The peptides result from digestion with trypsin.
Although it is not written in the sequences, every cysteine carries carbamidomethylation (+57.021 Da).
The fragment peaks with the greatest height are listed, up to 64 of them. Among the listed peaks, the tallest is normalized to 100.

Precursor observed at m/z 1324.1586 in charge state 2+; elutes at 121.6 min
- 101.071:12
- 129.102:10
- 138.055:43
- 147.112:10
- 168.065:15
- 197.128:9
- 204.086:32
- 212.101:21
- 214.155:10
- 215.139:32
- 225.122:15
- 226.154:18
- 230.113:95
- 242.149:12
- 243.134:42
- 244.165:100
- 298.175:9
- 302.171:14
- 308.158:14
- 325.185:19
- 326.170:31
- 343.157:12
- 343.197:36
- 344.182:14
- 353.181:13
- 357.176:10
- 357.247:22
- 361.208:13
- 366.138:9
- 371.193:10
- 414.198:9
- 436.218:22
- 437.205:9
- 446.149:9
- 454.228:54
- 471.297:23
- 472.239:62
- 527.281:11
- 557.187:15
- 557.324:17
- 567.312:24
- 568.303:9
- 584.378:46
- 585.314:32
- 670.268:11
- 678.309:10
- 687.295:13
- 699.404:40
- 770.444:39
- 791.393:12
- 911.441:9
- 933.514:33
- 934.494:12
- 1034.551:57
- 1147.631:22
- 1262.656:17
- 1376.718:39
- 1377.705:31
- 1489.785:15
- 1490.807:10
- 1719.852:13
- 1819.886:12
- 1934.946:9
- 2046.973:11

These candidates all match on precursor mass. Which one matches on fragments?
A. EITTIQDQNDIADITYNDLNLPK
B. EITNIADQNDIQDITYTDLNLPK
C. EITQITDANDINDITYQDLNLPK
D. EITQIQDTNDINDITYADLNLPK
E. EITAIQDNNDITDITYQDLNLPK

EITQIQDTNDINDITYADLNLPK, option D.

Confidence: 99%
Ion assignments: 101.071 imm Q | 129.102 y(1)-H2O | 147.112 y(1) | 212.101 TQ-H2O internal | 214.155 QI-CO internal | 215.139 a(2) | 225.122 b(2)-H2O | 226.154 y(2)-H2O | 230.113 TQ internal | 242.149 QI internal | 243.134 b(2) | 244.165 y(2) | 325.185 NLP internal | 326.170 b(3)-H2O | 343.197 ITQ internal | 344.182 b(3) | 357.176 IQD internal | 357.247 y(3) | 414.198 ADLN internal | 446.149 DTND internal | 454.228 b(4)-H2O | 471.297 y(4) | 472.239 b(4) | 567.312 b(5)-H2O | 568.303 b(5)-NH3 | 584.378 y(5) | 585.314 b(5) | 699.404 y(6) | 770.444 y(7) | 911.441 b(8)-H2O | 933.514 y(8) | 1034.551 y(9) | 1147.631 y(10) | 1262.656 y(11) | 1376.718 y(12) | 1489.785 y(13) | 1819.886 y(16) | 1934.946 y(17)